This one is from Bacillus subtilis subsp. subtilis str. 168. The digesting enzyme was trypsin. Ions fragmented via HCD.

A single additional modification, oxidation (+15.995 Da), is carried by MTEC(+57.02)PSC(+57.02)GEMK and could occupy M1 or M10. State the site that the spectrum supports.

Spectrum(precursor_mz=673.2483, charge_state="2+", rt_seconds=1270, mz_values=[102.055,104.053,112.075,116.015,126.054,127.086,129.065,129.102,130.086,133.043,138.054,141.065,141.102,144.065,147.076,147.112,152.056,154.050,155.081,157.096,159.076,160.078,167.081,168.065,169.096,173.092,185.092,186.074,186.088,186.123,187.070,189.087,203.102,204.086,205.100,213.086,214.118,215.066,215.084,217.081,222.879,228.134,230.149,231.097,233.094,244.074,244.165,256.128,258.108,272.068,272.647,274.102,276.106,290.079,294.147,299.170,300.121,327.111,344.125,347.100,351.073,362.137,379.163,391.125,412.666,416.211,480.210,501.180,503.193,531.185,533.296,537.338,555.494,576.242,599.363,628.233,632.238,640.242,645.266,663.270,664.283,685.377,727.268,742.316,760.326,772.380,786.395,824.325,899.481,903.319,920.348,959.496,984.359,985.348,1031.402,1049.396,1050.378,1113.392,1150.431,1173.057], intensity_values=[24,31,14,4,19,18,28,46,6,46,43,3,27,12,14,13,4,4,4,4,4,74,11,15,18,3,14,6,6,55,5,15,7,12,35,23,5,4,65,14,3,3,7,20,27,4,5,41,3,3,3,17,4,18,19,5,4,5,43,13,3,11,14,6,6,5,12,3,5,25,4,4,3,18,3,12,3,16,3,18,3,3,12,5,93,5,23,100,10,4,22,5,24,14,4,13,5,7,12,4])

So it is M10: MTEC(+57.02)PSC(+57.02)GEM(+15.99)K. The evidence from b2 at 233.094, y7 at 824.325 and y8 at 984.359 fits M10 and not M1.

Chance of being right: 99%
Peak assignments: 147.112: y1 | 294.147: y2 | 480.210: y4 | 640.242: y5 | 727.268: y6 | 824.325: y7 | 412.666: y7^2+ | 984.359: y8 | 1113.392: y9 | 233.094: b2 | 362.137: b3 | 129.102: y1-18 | 130.086: y1-17 | 230.149: y2-64 | 416.211: y4-64 | 576.242: y5-64 | 663.270: y6-64 | 760.326: y7-64 | 1049.396: y9-64 | 215.084: b2-18 | 344.125: b3-18 | 205.100: a2 | 347.100: int. C(+57.02)GE | 391.125: int. TEC(+57.02) | 531.185: int. PSC(+57.02)GE | 102.055: E immonium | 104.053: M immonium | 133.043: C(cam) immonium